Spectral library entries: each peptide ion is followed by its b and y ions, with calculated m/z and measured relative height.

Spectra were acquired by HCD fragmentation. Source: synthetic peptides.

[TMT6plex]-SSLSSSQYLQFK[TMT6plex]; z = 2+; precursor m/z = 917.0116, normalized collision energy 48
317.202	0.810 "b1"
376.276	0.330 "y1"
404.234	1.000 "b2"
517.318	0.440 "b3"
523.344	0.250 "y2"
604.350	0.380 "b4"
651.403	0.080 "y3"
691.382	0.210 "b5"
764.487	0.050 "y4"
778.414	0.190 "b6"
906.473	0.220 "b7"
1069.536	0.050 "b8"

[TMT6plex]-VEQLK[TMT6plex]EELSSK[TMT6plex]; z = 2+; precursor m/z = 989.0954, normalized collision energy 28
329.239	0.830 "b1"
376.276	0.780 "y1"
458.281	0.780 "b2"
463.308	0.730 "y2"
550.340	1.000 "y3"
586.340	0.490 "b3"
593.366	0.120 "b6 2+"
639.887	0.210 "y7 2+"
657.887	0.180 "b7 2+"
663.424	0.840 "y4"
696.429	0.300 "y8 2+"
699.424	0.440 "b4"
714.429	0.270 "b8 2+"
757.945	0.150 "b9 2+"
760.458	0.940 "y9 2+"
792.466	0.670 "y5"
801.461	0.230 "b10 2+"
824.980	0.770 "y10 2+"
921.509	0.590 "y6"
1056.682	0.450 "b5"
1185.724	0.370 "b6"
1278.767	0.300 "y7"
1314.767	0.300 "b7"
1514.883	0.130 "b9"
1519.910	0.100 "y9"
1648.952	0.130 "y10"

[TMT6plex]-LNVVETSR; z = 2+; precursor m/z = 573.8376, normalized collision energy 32
175.119	0.750 "y1"
262.151	0.090 "y2"
343.254	0.460 "b1"
363.199	0.740 "y3"
457.297	0.330 "b2"
492.241	0.080 "y4"
556.366	0.650 "b3"
591.310	0.210 "y5"
655.434	0.650 "b4"
690.378	0.150 "y6"
784.477	1.000 "b5"
804.421	0.660 "y7"
885.524	0.290 "b6"
972.556	0.250 "b7"

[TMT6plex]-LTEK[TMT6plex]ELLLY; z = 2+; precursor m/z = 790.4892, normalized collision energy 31
295.165	0.020 "y2"
343.254	0.060 "b1"
444.302	0.020 "b2"
465.805	0.030 "b4 2+"
530.326	0.210 "b5 2+"
573.345	0.050 "b3"
586.868	0.510 "b6 2+"
643.410	1.000 "b7 2+"
699.952	0.710 "b8 2+"
1007.634	0.020 "y6"
1059.645	0.010 "b5"
1136.676	0.010 "y7"
1172.729	0.020 "b6"
1237.724	0.040 "y8"
1285.813	0.010 "b7"

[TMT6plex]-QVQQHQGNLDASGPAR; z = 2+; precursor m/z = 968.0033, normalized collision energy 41
175.119	0.240 "y1"
343.209	0.110 "y3"
358.229	0.930 "b1"
400.230	0.070 "y4"
457.297	0.250 "b2"
487.262	0.100 "y5"
558.299	1.000 "y6"
585.356	0.340 "b3"
673.326	0.100 "y7"
713.414	0.300 "b4"
786.410	0.090 "y8"
850.473	0.140 "b5"
957.475	0.140 "y10"
1085.533	0.110 "y11"
1222.592	0.200 "y12"

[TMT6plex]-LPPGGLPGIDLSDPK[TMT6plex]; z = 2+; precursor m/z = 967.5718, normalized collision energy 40
343.254	0.210 "b1"
376.276	0.110 "y1"
440.307	0.030 "b2"
473.328	1.000 "y2"
585.832	0.020 "y9 2+"
588.355	0.020 "y3"
651.403	0.040 "b5"
675.387	0.030 "y4"
764.487	0.020 "b6"
788.472	0.040 "y5"
796.448	0.020 "y14 2+"
903.498	0.030 "y6"
1073.604	0.010 "y8"
1170.657	0.060 "y9"